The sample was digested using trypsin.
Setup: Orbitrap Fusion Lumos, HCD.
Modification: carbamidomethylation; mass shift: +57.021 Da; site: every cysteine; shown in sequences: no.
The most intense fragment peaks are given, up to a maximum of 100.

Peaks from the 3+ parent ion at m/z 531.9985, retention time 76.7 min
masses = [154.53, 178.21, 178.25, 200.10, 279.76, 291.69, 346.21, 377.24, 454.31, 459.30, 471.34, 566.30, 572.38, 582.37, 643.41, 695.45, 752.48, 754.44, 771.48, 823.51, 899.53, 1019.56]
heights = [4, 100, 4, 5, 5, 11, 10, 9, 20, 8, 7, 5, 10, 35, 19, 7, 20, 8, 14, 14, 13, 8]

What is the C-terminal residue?
Residue: lysine (K).

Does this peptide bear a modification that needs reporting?
No, none to report.

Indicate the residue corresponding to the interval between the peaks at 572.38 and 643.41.
For a gap of 71.03, the match is alanine (A), with residue mass 71.04.

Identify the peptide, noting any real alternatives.
RLAIQLGAQALLGAAK - firm, 99%

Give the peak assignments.
346.21 y_4+; 459.30 y_5+; 572.38 y_6+; 643.41 y_7+; 771.48 y_8+; 899.53 y_10+; 454.31 b_4+; 582.37 b_5+; 291.69 b_5++; 752.48 b_7+; 823.51 b_8+; 754.44 y_8-NH3+; 200.10 int. AQ